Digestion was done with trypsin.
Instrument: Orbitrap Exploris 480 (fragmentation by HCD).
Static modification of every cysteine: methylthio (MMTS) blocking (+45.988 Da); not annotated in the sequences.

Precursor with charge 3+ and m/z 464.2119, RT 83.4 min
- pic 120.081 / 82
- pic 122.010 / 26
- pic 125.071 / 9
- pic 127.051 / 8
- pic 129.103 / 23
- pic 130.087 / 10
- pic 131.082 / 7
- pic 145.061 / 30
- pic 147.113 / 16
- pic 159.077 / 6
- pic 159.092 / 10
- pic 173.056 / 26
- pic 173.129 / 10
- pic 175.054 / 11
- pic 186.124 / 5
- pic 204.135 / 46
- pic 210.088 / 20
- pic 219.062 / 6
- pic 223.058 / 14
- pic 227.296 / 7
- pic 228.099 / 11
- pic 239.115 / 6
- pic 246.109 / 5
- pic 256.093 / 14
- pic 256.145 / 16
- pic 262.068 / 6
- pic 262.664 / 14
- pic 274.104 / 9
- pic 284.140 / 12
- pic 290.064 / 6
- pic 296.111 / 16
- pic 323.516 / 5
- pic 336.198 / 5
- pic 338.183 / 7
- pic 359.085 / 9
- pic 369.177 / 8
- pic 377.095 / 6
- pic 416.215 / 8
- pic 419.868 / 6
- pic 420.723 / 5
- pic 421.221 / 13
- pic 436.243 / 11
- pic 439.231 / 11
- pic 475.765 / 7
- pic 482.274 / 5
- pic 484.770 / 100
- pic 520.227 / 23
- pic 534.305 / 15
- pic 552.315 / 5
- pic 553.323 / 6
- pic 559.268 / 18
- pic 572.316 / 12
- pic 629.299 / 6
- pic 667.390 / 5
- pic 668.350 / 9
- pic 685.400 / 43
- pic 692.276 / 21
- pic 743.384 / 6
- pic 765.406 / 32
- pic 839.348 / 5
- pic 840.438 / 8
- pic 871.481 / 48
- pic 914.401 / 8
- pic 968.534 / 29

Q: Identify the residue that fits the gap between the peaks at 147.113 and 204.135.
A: Taking the difference yields 57.022, in agreement with glycine (G), residue mass 57.021.

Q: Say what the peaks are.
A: 147.113 y1 | 204.135 y2 | 416.215 y4 | 572.316 y5 | 685.400 y6 | 871.481 y7 | 436.243 y7(2+) | 968.534 y8 | 484.770 y8(2+) | 559.268 y9(2+) | 173.056 b2 | 274.104 b3 | 129.103 y1-H2O | 130.087 y1-NH3 | 186.124 y2-H2O | 667.390 y6-H2O | 475.765 y8-H2O(2+) | 629.299 y11-H2O(2+) | 256.093 b3-H2O | 145.061 a2 | 246.109 a3 | 131.082 int GT-CO | 159.077 int GT | 256.145 int PW-CO | 284.140 int PW | 482.274 int LRPD | 553.323 int PWLR | 765.406 int PWLRPD | 159.092 imm W

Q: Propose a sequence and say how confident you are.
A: N[Deamidated]GTCPWLRPDGK
Chance of being right: 98%

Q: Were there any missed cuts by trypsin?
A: Zero missed sites.

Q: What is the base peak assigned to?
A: What appears at m/z 484.770 is y8(2+), namely the last 8 residues (PWLRPDGK), charge 2+.

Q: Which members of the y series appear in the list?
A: y1, y2, y4, y5, y6, y7, y8 and y9.